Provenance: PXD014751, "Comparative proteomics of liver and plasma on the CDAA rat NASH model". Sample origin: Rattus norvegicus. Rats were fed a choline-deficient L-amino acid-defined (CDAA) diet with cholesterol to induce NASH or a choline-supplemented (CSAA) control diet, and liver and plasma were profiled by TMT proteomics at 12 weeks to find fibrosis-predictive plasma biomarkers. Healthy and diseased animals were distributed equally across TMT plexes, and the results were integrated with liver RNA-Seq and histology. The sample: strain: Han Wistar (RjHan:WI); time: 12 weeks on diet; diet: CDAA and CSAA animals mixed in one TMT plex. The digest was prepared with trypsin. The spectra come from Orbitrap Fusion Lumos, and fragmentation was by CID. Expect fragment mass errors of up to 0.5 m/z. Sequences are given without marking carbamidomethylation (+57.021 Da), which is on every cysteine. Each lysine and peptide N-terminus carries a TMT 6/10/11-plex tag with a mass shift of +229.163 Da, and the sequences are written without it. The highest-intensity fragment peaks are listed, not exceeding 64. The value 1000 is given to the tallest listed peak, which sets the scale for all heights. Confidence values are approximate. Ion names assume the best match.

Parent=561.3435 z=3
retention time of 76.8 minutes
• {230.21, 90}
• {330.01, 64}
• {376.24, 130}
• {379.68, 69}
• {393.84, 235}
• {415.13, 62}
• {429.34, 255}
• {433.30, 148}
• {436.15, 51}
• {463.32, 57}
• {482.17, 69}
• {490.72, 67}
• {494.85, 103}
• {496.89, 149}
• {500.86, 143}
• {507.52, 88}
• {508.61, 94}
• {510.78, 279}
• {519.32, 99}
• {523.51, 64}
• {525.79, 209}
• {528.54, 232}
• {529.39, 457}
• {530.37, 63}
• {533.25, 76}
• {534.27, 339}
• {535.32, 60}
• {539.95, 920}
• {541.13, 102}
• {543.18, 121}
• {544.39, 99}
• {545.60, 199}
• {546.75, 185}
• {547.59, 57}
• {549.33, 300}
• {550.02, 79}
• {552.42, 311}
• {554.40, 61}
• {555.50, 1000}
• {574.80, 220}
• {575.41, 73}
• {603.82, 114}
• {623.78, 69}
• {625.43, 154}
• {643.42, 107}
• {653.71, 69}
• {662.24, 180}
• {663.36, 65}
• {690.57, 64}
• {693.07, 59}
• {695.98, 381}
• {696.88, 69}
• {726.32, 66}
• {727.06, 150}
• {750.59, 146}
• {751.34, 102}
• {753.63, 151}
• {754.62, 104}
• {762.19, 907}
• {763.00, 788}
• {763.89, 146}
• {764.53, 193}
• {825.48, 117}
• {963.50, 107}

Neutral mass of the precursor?
It is 1681.009 Da, since (m/z − 1.00728) × 3 gives that value.

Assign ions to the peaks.
y1 at 376.24 | y2 at 433.30 | y3 at 534.27 | y4 at 662.24 | y5 at 825.48 | b3^2 at 393.84 | b4^2 at 429.34 | b5^2 at 510.78 | b6^2 at 574.80 | b7^2 at 625.43 | parent-18^3 at 555.50 | y3 13C at 535.32 | y4 13C at 663.36

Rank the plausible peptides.
KAQAYQTGK
How sure: almost certain

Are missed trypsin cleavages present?
Count: 1. Location: after K1.

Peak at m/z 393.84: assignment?
m/z 393.84, ion b3^2, the first 3 residues (KAQ), charge 2+.

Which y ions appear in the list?
y1, y2, y3, y4 and y5.

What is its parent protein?
Endoplasmin (Hsp90b1, Q66HD0), residues 663 to 671.